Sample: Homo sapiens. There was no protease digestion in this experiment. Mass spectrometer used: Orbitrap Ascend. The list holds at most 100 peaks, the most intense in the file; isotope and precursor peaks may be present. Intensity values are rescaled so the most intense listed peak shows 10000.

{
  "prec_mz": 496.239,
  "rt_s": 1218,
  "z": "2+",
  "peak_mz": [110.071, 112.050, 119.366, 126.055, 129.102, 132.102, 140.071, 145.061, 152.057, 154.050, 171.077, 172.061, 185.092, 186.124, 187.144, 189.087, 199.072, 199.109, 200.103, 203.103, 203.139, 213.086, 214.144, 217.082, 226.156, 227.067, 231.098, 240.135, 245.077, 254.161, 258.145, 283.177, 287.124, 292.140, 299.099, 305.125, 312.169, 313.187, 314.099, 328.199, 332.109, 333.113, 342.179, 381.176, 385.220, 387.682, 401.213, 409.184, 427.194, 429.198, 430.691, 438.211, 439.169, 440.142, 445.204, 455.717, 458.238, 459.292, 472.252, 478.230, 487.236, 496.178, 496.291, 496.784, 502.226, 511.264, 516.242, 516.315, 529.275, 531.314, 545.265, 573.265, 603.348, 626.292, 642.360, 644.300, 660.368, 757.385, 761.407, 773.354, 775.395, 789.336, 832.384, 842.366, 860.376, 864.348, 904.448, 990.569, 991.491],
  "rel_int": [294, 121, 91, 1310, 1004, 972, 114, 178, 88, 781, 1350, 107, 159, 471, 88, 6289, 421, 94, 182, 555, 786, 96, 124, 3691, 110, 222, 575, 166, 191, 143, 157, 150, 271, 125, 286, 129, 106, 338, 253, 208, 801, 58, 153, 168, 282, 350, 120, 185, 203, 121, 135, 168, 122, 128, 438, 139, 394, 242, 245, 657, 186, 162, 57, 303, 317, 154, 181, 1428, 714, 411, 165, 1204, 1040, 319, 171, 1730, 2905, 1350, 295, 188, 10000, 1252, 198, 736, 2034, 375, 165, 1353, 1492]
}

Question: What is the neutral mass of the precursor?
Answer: 990.463 Da, calculated as (m/z − 1.00728) × 2.

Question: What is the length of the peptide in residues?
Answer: The peptide has 11 residues.

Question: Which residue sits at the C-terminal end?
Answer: L/I, leucine or isoleucine.

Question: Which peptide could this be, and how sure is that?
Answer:
  SEDGSGKGAAL (near certain)

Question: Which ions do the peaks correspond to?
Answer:
y9 775.395
a2 189.087
b2 217.082
y8 660.368
b10 860.376
y6 516.315
y9-18 757.385
b9 789.336
y7 603.348
y1 132.102
b3 332.109
y2 203.139
b10-18 842.366
GK internal 186.124
b2-18 199.072
y4-18 313.187
b3-18 314.099
y5 459.292
ED-18 internal 227.067
KGAA internal 328.199
a10 832.384
ED internal 245.077
prec-18^2 487.236
GAA internal 200.103
GS internal 145.061
y8-18 642.360
b10^2 430.691
b3 iso1 333.113